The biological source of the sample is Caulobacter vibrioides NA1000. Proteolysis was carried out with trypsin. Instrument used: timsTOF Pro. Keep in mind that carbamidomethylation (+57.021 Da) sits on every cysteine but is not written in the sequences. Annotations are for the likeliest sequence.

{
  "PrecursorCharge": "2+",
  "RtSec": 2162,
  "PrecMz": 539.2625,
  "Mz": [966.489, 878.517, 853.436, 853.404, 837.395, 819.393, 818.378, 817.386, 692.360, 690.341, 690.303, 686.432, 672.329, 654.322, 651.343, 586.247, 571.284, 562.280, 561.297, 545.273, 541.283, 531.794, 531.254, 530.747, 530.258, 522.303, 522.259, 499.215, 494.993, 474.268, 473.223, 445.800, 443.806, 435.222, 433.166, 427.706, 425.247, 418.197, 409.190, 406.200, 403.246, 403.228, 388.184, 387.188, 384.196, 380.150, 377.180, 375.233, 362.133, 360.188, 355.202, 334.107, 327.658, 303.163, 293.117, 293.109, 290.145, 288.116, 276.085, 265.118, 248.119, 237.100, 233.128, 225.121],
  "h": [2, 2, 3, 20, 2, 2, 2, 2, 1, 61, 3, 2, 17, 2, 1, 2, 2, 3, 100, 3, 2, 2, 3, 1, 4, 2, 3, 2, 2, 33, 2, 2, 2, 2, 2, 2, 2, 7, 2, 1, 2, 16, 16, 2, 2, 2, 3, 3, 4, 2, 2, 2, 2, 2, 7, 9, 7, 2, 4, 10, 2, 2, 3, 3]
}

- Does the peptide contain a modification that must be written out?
  Yes, list cyclisation to pyroglutamate on the N-terminus.

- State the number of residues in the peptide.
  9 amino acid residues.

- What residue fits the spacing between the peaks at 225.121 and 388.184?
  The distance between the peaks is 163.063, which fits the residue mass of tyrosine (Y), 163.063.

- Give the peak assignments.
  {"y5": 561.297, "y6": 690.341, "y4": 474.268, "y7": 853.404, "y6-H2O": 672.329, "b3": 388.184, "y3": 403.228, "y7-H2O++": 418.197, "y2": 290.145, "prec-H2O++": 530.258, "b2": 225.121, "b5-H2O": 586.247, "a3": 360.188, "int. SALD": 387.188, "b4-H2O": 499.215, "int. ESA": 288.116, "y8": 966.489, "prec-NH3++": 530.747}

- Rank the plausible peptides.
  (pyro)-QLYESALDR, firm

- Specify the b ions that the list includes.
  b2 and b3.

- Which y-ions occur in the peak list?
  y2, y3, y4, y5, y6, y7 and y8.

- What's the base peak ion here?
  m/z 561.297, ion y5, the last 5 residues (SALDR), charge 1+.